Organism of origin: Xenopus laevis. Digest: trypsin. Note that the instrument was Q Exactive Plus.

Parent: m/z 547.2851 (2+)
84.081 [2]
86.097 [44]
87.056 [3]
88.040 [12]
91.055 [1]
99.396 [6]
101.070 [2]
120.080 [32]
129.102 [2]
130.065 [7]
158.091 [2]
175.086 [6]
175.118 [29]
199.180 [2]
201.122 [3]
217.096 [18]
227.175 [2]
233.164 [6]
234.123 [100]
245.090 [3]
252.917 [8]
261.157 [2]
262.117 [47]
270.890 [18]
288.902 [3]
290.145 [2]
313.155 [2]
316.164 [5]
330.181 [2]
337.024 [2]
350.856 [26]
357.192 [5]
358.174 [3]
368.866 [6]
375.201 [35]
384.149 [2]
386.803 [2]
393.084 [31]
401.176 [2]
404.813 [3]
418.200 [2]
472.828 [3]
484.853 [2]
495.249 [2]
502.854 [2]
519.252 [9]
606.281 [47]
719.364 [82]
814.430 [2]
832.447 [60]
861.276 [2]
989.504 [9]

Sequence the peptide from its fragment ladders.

The 2+ precursor ion, m/z 547.2851, has neutral mass 1092.556 Da.

y ladder, read from the C-terminal end, beginning with water plus a proton (19.018):
y1 175.118: +156.100 = R
y2 290.145: +115.027 = D
y3 418.200: +128.055 = Q
y4 519.252: +101.052 = T
y5 606.281: +87.029 = S
y6 719.364: +113.083 = L/I
y7 832.447: +113.083 = L/I
From the last y ion to the intact peptide (MH+): 261.12 = a gap that may be F + N (this step gives no order)

Series: b; read from: N-terminus; start: a proton (1.007):
b2 262.117: +261.110 = a gap that may be F + N (this step gives no order)
b3 375.201: +113.084 = L/I

That gives <261.110>LLSTQDR; these steps do not settle the rest. L is written for L/I.

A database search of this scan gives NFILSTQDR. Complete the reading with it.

261.110 = NF (calculated 261.111)
Whole peptide: calculated 1092.556 Da, measured 1092.556.

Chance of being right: 99%
Fragment matches: 175.118 is y1; 290.145 is y2; 418.200 is y3; 519.252 is y4; 606.281 is y5; 719.364 is y6; 832.447 is y7; 262.117 is b2; 375.201 is b3; 158.091 is y1-NH3; 401.176 is y3-NH3; 814.430 is y7-H2O; 245.090 is b2-NH3; 357.192 is b3-H2O; 358.174 is b3-NH3; 87.056 is a1; 234.123 is a2; 199.180 is internal-IL-CO; 201.122 is internal-LS; 227.175 is internal-IL; 233.164 is internal-FI-CO; 261.157 is internal-FI; 86.097 is imm(L/I); 88.040 is imm(D); 101.070 is imm(Q); 120.080 is imm(F)